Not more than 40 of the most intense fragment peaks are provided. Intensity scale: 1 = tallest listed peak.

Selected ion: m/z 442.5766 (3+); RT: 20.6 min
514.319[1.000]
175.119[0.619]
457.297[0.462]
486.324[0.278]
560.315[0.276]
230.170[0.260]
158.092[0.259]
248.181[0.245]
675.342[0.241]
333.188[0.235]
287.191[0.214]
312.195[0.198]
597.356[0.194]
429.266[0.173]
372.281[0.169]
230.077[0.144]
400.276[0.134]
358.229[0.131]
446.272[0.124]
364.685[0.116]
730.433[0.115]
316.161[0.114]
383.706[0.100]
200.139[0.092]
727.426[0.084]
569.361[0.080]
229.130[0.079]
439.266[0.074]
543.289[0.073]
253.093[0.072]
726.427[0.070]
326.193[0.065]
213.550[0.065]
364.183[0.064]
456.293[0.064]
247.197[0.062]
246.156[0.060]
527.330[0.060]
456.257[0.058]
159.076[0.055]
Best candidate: (+229.16)-GIGGHDNISAR (firm)
Modifications: a TMT 6/10/11-plex tag on the N-terminus
Theoretical neutral mass: 1324.7051 Da
Mass error: +2.2 ppm
Intensity explained: 72%
Bonds covered: 10 of 10
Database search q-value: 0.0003
Taxon: Mus musculus
Precursor neutral mass: 1324.708 Da
Stretches of unproven order: none
Peaks accounted for:
175.119: y_1
246.156: y_2
333.188: y_3
446.272: y_4
560.315: y_5
675.342: y_6
287.191: b_1
400.276: b_2
457.297: b_3
514.319: b_4
326.193: b_5++
383.706: b_6++
158.092: y_1-NH3
229.130: y_2-NH3
316.161: y_3-NH3
543.289: y_5-NH3
372.281: a_2
486.324: a_4
159.076: SA internal
230.077: DN internal
253.093: HD internal
230.170: intact tag

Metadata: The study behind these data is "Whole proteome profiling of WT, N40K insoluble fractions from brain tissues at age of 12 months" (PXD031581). The sample was sourced from Mus musculus. Insoluble proteome of hippocampus from 12-month-old wild-type and N40K transgenic mice (splicing-related Alzheimer's disease model) was profiled to find protein changes in insoluble fractions. Samples were TMT-multiplexed and fractionated by basic pH reverse-phase chromatography before LC-MS/MS. Conditions of this sample: run type: fraction series; material: hippocampus; time: 12 months of age; extract: RIPA-insoluble fraction (8 M urea, 2% SDS); tmt mix: wild type and N40K transgenic; fraction: 34. Digestion enzyme: trypsin. Fragmentation was carried out by HCD, with Q Exactive HF as the instrument.